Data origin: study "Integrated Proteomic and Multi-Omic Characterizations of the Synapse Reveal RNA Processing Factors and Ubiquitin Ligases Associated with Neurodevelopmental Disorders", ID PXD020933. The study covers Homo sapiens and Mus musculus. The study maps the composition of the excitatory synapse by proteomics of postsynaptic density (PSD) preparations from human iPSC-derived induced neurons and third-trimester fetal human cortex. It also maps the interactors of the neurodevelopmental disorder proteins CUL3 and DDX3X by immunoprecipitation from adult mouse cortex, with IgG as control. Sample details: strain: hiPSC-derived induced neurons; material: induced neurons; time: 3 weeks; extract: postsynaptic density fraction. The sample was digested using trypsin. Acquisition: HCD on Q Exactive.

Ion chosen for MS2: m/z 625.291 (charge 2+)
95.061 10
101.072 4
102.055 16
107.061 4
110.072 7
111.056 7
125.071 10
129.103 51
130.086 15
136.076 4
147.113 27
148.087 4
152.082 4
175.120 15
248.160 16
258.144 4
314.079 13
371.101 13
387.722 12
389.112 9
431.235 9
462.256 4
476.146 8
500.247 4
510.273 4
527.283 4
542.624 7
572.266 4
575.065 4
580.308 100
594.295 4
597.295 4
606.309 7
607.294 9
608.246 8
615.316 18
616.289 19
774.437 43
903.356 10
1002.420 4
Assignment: C[+39.9949]STGSPSKDVTK, 0.75
Peak assignments: 129.103: y(1)-18, 130.086: y(1)-17, 147.113: y(1), 248.160: y(2), 314.079: b(3)-18, 371.101: b(4)-18, 387.722: y(7)^2, 389.112: b(4), 431.235: y(8)^2, 462.256: y(4), 476.146: b(5), 510.273: y(10)^2, 527.283: int PSKDV, 616.289: precursor-18^2, 774.437: y(7), 903.356: b(9), 1002.420: b(10)